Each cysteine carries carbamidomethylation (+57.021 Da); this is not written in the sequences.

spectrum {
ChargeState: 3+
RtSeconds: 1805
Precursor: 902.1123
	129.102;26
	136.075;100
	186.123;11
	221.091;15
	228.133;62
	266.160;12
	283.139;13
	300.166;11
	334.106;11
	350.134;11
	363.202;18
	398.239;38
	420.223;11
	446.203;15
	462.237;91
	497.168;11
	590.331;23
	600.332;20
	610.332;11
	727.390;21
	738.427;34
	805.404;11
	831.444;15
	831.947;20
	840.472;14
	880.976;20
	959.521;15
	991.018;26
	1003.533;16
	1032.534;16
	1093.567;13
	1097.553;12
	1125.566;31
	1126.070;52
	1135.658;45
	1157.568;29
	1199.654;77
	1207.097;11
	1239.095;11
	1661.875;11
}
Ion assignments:
y1-H2O 129.102
imm Y 136.075
int GK 186.123
int YG 221.091
b3 228.133
int HK 266.160
int NGK 300.166
int GEM(ox) 334.106
int YGE 350.134
y4-CH4SO 398.239
y4 462.237
int YGEM(ox) 497.168
y5 590.331
y10++ 600.332
int PVYLH 610.332
y6 727.390
int PVYLHK 738.427
y14++ 831.444
y14++ M+1 831.947
y7 840.472
y15++ 880.976
y17++ 991.018
y8 1003.533
y20-CH4SO++ 1125.566
y20-CH4SO++ M+1 1126.070
y10-CH4SO 1135.658
y20++ 1157.568
y10 1199.654
y21-CH4SO++ 1207.097
y21++ 1239.095
y14 1661.875
Candidate: GGIYGEM(ox)GYVYNGKPVYLHKPM(ox)AK, probability 45%; GGLYGEM(ox)GYVYNGKPVYLHKPM(ox)AK, probability 45%
Precursor neutral mass: 2703.315 Da

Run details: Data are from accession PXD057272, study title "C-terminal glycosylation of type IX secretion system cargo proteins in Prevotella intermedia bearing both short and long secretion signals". The sample comes from Prevotella intermedia ATCC 25611 = DSM 20706. The sample: strain: ATCC 25611; medium: brain-heart infusion and tryptic soy broth with hemin, vitamin K and cysteine; time: 24 h growth. The protein sample was treated with trypsin for digestion. The instrument in this experiment was Orbitrap Fusion Lumos; ions were fragmented by HCD.